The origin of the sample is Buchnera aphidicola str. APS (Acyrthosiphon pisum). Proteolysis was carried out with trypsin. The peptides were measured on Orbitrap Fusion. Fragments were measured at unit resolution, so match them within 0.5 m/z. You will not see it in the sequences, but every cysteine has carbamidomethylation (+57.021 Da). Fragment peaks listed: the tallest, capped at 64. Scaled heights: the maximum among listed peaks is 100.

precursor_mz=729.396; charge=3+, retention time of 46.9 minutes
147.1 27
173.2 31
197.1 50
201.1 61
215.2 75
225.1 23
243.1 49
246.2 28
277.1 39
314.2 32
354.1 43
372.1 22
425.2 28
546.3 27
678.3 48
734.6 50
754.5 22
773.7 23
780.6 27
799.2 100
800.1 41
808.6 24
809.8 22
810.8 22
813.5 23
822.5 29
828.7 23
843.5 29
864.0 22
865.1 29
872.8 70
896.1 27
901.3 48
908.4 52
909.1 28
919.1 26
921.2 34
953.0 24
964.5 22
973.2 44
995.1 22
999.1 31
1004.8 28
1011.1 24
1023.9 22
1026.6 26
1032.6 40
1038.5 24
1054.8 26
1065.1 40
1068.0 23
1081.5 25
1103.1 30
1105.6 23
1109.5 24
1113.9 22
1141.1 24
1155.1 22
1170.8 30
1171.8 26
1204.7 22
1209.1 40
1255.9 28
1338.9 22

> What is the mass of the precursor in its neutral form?
By the relation M = (m/z − 1.00728) × 3, M is 2185.166 Da.

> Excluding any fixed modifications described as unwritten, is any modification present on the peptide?
No, none to report.

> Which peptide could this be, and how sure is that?
ELEAFEIALENVRPTVEVK, high, 99%

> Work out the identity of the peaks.
147.1 -> y1; 215.2 -> a2; 225.1 -> b2-H2O; 243.1 -> b2; 246.2 -> y2; 354.1 -> b3-H2O; 372.1 -> b3; 425.2 -> b4-H2O; 678.3 -> y12++; 734.6 -> y13++; 799.2 -> y14++; 872.8 -> y15++; 908.4 -> y16++; 1170.8 -> y10; 1171.8 -> y10 13C